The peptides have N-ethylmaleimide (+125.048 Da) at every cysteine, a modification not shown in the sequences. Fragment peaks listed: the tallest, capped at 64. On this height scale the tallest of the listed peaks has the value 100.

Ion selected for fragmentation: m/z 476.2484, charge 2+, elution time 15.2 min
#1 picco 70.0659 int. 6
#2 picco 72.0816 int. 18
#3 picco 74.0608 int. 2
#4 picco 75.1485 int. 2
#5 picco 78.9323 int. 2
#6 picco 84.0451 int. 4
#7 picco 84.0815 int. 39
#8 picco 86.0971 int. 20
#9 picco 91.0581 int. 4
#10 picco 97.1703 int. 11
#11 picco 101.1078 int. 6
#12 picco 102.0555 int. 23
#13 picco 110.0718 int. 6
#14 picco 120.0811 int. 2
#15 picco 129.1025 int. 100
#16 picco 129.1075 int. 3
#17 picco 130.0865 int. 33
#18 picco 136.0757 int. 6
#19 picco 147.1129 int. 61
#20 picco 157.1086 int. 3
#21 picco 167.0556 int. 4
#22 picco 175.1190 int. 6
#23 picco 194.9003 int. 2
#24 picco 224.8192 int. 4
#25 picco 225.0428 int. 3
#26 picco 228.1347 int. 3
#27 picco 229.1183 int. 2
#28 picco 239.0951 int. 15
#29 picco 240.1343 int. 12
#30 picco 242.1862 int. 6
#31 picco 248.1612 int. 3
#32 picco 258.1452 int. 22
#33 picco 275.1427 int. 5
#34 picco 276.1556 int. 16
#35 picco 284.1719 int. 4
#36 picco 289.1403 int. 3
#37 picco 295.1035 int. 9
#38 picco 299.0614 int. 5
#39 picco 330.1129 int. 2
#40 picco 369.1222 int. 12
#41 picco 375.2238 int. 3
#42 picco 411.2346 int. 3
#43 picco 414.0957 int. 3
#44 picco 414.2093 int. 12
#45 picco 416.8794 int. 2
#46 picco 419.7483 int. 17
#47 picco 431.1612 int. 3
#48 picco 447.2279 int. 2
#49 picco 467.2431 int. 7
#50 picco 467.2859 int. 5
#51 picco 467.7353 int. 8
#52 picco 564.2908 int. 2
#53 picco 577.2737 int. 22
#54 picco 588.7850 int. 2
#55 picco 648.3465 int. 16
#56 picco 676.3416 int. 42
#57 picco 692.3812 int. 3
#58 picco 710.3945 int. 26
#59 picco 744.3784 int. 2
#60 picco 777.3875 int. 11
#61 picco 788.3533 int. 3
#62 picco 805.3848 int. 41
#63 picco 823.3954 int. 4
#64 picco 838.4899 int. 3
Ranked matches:
1. RQEYVEK (high, 85%)
Formula: C41H66N12O14
Precursor mass error: +0.1 ppm
Matched intensity: 68%
Bond coverage: 4 of 6
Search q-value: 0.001
Protein: Ctr9, isoform A (Ctr9, Q7K0X3)
Position in protein: 878-884
Taxon: Drosophila melanogaster
Observed mass: 950.482 Da
Residues the ladder does not order: R1-E3
Matched peaks: y1-H2O 129.1025, y1 147.1129, b5 676.3416, b6 805.3848, immonium K-NH3 84.0815, y1-NH3 130.0865, immonium E 102.0555, y2-H2O 258.1452, b4 577.2737, immonium V 72.0816, y2 276.1556, a5 648.3465, b3 414.2093, a6 777.3875, precursor-NH3(2+) 467.7353, precursor-H2O(2+) 467.2431, immonium K 101.1078, immonium Y 136.0757, immonium E-H2O 84.0451, b4(2+) 289.1403, y3 375.2238, b6-NH3 788.3533, internal VE 229.1183

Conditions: Species of origin: Drosophila melanogaster. Recorded for this sample: strain: S2R+; material: cells; genotype: control knockdown (lacZ dsRNA). Enzyme used for proteolysis: trypsin. The peptide ions were fragmented by HCD; the mass spectrometer was Q Exactive Plus.